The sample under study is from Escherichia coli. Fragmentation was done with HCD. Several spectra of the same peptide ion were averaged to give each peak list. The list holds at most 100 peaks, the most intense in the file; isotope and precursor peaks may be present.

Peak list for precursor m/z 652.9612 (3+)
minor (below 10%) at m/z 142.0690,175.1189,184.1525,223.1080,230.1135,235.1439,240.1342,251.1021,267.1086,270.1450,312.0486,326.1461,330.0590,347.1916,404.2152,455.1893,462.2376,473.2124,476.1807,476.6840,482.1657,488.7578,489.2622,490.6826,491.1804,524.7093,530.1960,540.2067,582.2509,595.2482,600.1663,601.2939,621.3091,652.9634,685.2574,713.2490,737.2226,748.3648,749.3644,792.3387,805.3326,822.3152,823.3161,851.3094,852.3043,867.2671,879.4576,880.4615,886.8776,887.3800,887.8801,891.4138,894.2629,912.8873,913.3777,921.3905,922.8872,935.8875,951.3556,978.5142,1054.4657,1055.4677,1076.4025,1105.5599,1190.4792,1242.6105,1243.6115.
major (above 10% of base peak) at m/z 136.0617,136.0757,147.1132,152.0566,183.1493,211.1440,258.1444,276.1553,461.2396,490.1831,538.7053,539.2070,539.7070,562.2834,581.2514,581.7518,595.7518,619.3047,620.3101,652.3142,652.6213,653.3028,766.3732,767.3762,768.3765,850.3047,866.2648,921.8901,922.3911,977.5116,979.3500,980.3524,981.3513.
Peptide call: ICSNCGHHEPIFGTGGAEK (confidence 99%)
Mods: none | Calculated mass: 1955.8618 Da | Intensity explained: 39% | Backbone bonds with an ion: 12 of 18 | Protein: Iron-sulfur cluster carrier protein (mrp, P0AF08) | Residues the ladder does not order: I1-H7
Annotation: 766.3732 = y8, 619.3047 = y7, 767.3762 = y8 isotope, 620.3101 = y7 isotope, 461.2396 = y5, 147.1132 = y1, 768.3765 = y8 2nd isotope, 562.2834 = y6, 653.3028 = precursor^3+ isotope, 276.1553 = y2, 258.1444 = y2-H2O, 748.3648 = y8-H2O, 879.4576 = y9, 621.3091 = y7 2nd isotope, 601.2939 = y7-H2O, 488.7578 = y10^2+, 652.9634 = precursor^3+, 404.2152 = y4, 489.2622 = y10^2+ isotope, 913.3777 = y18-H2O^2+, 880.4615 = y9 isotope, 1242.6105 = y12, 347.1916 = y3, 1105.5599 = y11, 749.3644 = y8-H2O isotope, 1243.6115 = y12 isotope, 462.2376 = y5 isotope